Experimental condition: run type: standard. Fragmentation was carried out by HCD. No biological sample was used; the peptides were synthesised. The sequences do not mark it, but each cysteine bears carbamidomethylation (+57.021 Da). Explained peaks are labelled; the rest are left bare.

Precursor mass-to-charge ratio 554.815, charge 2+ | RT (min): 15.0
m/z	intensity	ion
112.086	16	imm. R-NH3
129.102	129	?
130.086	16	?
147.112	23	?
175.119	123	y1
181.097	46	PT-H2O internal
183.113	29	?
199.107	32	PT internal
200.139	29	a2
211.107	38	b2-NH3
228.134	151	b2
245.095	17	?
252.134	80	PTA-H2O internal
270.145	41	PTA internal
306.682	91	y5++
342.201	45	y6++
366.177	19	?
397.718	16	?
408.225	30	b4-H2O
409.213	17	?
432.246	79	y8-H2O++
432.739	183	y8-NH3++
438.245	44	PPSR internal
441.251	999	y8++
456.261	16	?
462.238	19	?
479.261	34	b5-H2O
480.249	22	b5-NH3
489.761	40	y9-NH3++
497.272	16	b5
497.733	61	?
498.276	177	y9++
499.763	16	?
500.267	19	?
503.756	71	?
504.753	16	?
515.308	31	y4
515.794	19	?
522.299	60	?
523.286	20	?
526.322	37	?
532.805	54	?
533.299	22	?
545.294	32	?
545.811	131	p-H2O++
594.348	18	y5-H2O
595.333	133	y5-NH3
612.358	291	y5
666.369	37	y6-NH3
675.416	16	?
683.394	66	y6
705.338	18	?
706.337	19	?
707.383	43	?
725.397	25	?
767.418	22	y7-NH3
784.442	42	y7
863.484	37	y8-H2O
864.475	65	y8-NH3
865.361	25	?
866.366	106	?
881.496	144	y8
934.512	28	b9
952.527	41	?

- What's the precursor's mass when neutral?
  From (m/z − 1.00728) × 2 we get 1107.615 Da.

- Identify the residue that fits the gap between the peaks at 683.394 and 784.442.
  Gap 101.048: threonine (T), residue mass 101.048.

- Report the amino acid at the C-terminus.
  It is arginine (R).

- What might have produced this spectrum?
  {"LNPTAPPSRR": "near certain"}

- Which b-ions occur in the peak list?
  b2, b5 and b9.

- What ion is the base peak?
  The peak at m/z 441.251 belongs to y8++, i.e. the last 8 residues (PTAPPSRR), charge 2+.